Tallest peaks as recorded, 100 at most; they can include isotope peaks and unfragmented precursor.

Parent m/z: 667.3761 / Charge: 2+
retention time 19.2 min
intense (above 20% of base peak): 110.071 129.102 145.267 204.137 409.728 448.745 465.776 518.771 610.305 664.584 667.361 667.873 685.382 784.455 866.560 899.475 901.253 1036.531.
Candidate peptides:
1. IALHDVPAEAIGK 0.90
Chemical formula: C60H100N16O18
Explained intensity: 49%
Bonds covered: 5 of 12
Interpreted peaks: 518.771 [y10++], 129.102 [y1-H2O], 685.382 [y7], 204.137 [y2], 899.475 [y9], 784.455 [y8], 1036.531 [y10], 110.071 [Imm-H]

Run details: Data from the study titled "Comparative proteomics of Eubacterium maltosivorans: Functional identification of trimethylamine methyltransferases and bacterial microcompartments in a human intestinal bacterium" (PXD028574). The analysed material came from Eubacterium maltosivorans. Sample details: material: cells; medium: basal medium with 2.5 g/L peptone and 2.5 g/L yeast extract; treatment: carnitine; dose: 20 mM; time: late exponential phase. Protein digestion was performed with trypsin. Fragmentation was carried out by HCD, with Orbitrap Exploris 480 as the instrument.